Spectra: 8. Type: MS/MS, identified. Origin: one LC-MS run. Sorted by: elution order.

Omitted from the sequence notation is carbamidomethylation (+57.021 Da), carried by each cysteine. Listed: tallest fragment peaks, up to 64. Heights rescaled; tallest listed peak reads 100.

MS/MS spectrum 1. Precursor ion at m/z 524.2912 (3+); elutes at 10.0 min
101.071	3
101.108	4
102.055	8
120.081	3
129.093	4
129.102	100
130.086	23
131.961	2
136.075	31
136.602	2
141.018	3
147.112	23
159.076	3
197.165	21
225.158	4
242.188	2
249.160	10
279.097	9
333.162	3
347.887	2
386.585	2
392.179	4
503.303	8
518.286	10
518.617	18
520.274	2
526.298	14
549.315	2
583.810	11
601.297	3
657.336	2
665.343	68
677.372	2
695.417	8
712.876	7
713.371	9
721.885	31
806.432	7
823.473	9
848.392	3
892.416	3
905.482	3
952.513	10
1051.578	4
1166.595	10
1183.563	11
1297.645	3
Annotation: 101.071 imm(Q) | 101.108 a1+ | 102.055 imm(E) | 129.102 y1-H2O+ | 130.086 y1-NH3+ | 136.075 imm(Y) | 147.112 y1+ | 225.158 b2-NH3+ | 242.188 b2+ | 279.097 int(YD) | 392.179 int(IYD) | 518.286 parent-H2O+++ | 518.617 parent-NH3+++ | 520.274 b4+ | 526.298 y8++ | 549.315 int(TRYK) | 583.810 y9++ | 665.343 y10++ | 695.417 y5+ | 712.876 b11++ | 713.371 y11-NH3++ | 721.885 y11++ | 823.473 y6+ | 952.513 y7+ | 1051.578 y8+ | 1166.595 y9+
Top hit: KIYDVEQTRYKK 99%

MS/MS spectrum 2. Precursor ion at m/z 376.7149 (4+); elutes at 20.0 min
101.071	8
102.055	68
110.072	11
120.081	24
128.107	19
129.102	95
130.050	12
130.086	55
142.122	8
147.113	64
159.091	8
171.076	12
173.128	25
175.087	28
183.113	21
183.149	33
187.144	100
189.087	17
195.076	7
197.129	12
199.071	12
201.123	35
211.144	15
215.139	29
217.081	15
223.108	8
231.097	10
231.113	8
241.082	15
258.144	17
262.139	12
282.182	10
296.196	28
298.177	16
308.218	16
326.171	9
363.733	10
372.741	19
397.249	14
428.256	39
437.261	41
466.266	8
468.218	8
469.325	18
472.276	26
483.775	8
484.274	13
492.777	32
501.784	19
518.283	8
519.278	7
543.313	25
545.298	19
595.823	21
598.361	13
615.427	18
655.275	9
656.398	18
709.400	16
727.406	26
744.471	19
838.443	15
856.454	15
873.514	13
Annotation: 102.055 imm(E) | 129.102 y1-H2O+ | 130.086 y1-NH3+ | 147.113 y1+ | 173.128 a2+ | 183.113 b2-H2O+ | 201.123 b2+ | 296.196 b3-H2O+ | 308.218 y5++ | 363.733 y6-H2O++ | 372.741 y6++ | 397.249 b4-H2O+ | 428.256 y7-H2O++ | 437.261 y7++ | 469.325 int(ARLK) | 484.274 b5-H2O+ | 492.777 y8-H2O++ | 501.784 y8++ | 545.298 y9++ | 595.823 y10++ | 615.427 y5+ | 744.471 y6+ | 873.514 y7+
Top hit: VTLTSEEEARLKK 99%

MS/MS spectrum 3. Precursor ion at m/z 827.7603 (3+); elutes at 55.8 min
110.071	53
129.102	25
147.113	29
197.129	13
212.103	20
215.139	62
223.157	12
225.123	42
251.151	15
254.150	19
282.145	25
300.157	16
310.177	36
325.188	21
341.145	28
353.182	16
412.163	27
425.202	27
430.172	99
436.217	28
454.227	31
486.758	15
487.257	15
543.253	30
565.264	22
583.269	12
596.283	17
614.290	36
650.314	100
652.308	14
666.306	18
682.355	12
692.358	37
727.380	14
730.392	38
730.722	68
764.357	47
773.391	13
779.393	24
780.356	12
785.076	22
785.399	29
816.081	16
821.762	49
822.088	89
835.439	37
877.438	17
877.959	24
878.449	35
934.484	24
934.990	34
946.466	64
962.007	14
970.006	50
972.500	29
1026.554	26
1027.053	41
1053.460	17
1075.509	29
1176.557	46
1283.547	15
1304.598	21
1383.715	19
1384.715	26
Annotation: 110.071 imm(H) | 129.102 y1-H2O+ | 147.113 y1+ | 341.145 int(EPN) | 412.163 b3-H2O+ | 430.172 b3+ | 486.758 y9++ | 487.257 y9++ isotope | 543.253 b4+ | 596.283 b5-H2O+ | 614.290 b5+ | 692.358 y13++ | 727.380 b6+ | 730.392 y20+++ | 730.722 y20+++ isotope | 821.762 parent-H2O+++ | 822.088 parent-NH3+++ | 835.439 y8+ | 877.959 y16++ | 934.484 y17++ | 934.990 y17++ isotope | 970.006 y18++ | 972.500 y9+ | 1026.554 y19++ | 1027.053 y19++ isotope | 1383.715 y13+ | 1384.715 y13+ isotope
Top hit: EYHLAINKEPNSLHGGVRGFDK 90%

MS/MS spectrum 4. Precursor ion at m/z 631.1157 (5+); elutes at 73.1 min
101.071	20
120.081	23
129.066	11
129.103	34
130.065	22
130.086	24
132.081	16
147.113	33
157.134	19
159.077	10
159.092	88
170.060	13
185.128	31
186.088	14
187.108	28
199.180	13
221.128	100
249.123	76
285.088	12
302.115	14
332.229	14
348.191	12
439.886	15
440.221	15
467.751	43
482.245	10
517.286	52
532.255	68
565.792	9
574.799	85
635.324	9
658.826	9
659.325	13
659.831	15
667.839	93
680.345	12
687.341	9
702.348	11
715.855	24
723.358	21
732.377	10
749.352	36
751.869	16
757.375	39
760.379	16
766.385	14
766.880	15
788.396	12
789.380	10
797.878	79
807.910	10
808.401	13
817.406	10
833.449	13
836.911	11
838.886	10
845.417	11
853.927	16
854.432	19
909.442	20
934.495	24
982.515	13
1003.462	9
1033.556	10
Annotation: 101.071 imm(Q) | 120.081 imm(F) | 129.103 y1-H2O+ | 130.086 y1-NH3+ | 147.113 y1+ | 159.077 int(TG) | 159.092 imm(W) | 186.088 int(GQ) | 187.108 int(VS) | 221.128 a2+ | 249.123 b2+ | 302.115 int(WD) | 332.229 y3+ | 348.191 b3+ | 467.751 y8++ | 517.286 y9++ | 565.792 y10-H2O++ | 574.799 y10++ | 659.325 y11-NH3++ | 659.831 y11-NH3++ isotope | 667.839 y11++ | 680.345 b12++ | 715.855 b13++ | 723.358 y12-NH3++ | 751.869 y13-NH3++ | 757.375 b14-H2O++ | 760.379 y13++ | 766.385 b14++ | 833.449 y7+ | 845.417 b16++ | 909.442 b17++ | 934.495 y8+ | 982.515 b9-H2O+ | 1033.556 y9+
Top hit: TFVSSVNKHPDFATTGQWDVTTERDGKK 99%

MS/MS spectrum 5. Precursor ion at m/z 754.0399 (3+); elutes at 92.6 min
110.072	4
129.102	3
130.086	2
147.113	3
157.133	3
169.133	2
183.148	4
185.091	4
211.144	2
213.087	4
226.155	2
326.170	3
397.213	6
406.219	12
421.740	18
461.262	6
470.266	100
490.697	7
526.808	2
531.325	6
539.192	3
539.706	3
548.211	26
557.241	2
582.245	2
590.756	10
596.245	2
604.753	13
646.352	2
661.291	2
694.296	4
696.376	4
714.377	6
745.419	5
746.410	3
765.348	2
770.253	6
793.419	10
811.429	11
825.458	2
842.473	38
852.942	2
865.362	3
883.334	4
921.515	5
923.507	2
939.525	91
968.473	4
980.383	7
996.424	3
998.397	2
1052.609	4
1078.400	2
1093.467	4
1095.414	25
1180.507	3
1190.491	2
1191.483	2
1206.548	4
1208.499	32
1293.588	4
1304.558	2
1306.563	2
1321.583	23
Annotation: 110.072 imm(H) | 129.102 y1-H2O+ | 130.086 y1-NH3+ | 147.113 y1+ | 183.148 int(PI-CO) | 185.091 a2+ | 211.144 int(PI) | 213.087 b2+ | 326.170 b3+ | 421.740 y7++ | 461.262 y8-H2O++ | 470.266 y8++ | 490.697 b9++ | 526.808 y9++ | 531.325 y4+ | 548.211 b10++ | 557.241 b5+ | 596.245 b11-NH3++ | 604.753 b11++ | 646.352 y5+ | 661.291 b12++ | 694.296 b6+ | 745.419 y6+ | 842.473 y7+ | 865.362 b8+ | 921.515 y8-H2O+ | 939.525 y8+ | 980.383 b9+ | 1052.609 y9+ | 1095.414 b10+ | 1180.507 a11+ | 1190.491 b11-H2O+ | 1191.483 b11-NH3+ | 1208.499 b11+ | 1293.588 a12+ | 1304.558 b12-NH3+ | 1321.583 b12+
Top hit: DPICAHGNDDLLPPVDRIDK 98%

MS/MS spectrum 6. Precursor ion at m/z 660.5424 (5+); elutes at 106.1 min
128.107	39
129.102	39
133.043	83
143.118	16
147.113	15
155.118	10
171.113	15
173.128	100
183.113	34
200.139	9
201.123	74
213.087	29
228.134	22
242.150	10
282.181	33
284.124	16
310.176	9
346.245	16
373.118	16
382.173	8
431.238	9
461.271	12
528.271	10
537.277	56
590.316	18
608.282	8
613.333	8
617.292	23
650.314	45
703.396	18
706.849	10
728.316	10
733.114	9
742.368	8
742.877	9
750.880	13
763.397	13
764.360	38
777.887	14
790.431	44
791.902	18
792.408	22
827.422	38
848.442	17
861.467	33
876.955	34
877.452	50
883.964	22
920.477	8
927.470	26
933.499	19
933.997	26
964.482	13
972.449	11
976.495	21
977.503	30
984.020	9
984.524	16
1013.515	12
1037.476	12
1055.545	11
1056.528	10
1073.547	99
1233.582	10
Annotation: 129.102 y1-H2O+ | 133.043 imm(C(cam)) | 143.118 int(VA-CO) | 147.113 y1+ | 171.113 int(VA) | 173.128 a2+ | 183.113 b2-H2O+ | 200.139 int(AK) | 201.123 b2+ | 213.087 int(DP) | 228.134 int(VQ) | 242.150 int(AGL) | 282.181 b3-H2O+ | 284.124 int(PDA) | 346.245 y3+ | 373.118 int(CPD) | 431.238 y8++ | 461.271 y4+ | 528.271 y10-H2O++ | 537.277 y10++ | 590.316 y5+ | 608.282 y11-H2O++ | 617.292 y11++ | 703.396 y6+ | 790.431 y7+ | 861.467 y8+ | 976.495 y9+ | 1055.545 y10-H2O+ | 1056.528 y10-NH3+ | 1073.547 y10+ | 1233.582 y11+
Top hit: VTVAGLAGKDPVQCSRDVVICPDASLEDAKK 90%

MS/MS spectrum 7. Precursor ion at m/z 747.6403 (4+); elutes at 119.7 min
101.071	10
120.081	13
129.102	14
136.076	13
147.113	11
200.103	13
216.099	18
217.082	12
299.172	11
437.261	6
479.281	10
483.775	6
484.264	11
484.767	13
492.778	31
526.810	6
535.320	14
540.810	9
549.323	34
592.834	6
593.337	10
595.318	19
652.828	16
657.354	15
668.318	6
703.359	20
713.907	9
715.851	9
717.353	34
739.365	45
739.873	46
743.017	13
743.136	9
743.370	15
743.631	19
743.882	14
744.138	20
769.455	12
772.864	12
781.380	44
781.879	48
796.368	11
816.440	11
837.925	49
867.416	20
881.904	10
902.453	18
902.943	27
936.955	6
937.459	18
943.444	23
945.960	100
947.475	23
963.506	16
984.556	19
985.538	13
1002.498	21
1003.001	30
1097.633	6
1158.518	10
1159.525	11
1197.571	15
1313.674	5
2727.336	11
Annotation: 101.071 imm(Q) | 129.102 y1-H2O+ | 147.113 y1+ | 216.099 int(SQ) | 217.082 int(ES) | 483.775 b8-H2O++ | 484.264 b8-NH3++ | 484.767 b8-NH3++ isotope | 492.778 b8++ | 540.810 b9-NH3++ | 549.323 b9++ | 592.834 b10++ | 595.318 y10++ | 652.828 y11++ | 657.354 b11++ | 713.907 b12++ | 717.353 y12++ | 743.136 parent-H2O++++ | 769.455 b6+ | 772.864 y13-NH3++ | 781.380 y13++ | 781.879 y13++ isotope | 837.925 y14++ | 902.453 y15++ | 936.955 y16-H2O++ | 937.459 y16-NH3++ | 945.960 y16++ | 984.556 b8+ | 1002.498 y17++ | 1003.001 y17++ isotope | 1097.633 b9+
Top hit: KIRELESQISELQEDLESERASRNK 90%

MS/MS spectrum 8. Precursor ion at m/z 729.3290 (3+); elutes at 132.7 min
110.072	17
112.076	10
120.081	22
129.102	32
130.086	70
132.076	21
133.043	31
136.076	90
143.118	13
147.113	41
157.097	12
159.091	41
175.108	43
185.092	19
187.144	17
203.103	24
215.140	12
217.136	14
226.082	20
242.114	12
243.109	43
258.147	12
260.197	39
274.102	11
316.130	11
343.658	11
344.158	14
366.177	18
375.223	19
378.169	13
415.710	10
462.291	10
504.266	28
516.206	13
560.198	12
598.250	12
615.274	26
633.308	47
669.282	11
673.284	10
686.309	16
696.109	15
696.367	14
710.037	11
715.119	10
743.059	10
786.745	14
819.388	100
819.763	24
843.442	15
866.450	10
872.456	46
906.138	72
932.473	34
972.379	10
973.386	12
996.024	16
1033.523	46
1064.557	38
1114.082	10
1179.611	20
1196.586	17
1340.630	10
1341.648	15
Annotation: 129.102 y1-H2O+ | 130.086 y1-NH3+ | 133.043 imm(C(cam)) | 136.076 imm(Y) | 147.113 y1+ | 159.091 imm(W) | 187.144 int(TL-CO) | 215.140 int(TL) | 226.082 b2-NH3+ | 243.109 b2+ | 260.197 y2+ | 274.102 int(TGD) | 316.130 int(WE) | 344.158 b3+ | 375.223 y3+ | 504.266 y4+ | 516.206 b5+ | 560.198 int(WEED) | 598.250 b6-NH3+ | 615.274 b6+ | 633.308 y5+ | 669.282 b7-NH3+ | 686.309 b7+ | 819.388 y6+ | 932.473 y7+ | 972.379 b10-H2O+ | 973.386 b10-H2O+ isotope | 1033.523 y8+ | 1196.586 y9+ | 1340.630 y11+
Top hit: NQTGDVACGSYTLWEEDLK 99%

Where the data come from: Sample organism: Homo sapiens. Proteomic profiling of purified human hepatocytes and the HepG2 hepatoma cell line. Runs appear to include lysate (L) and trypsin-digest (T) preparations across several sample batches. Experimental condition: method: Q Exactive, LC-MS/MS. Digestion enzyme: trypsin. Fragmentation | HCD.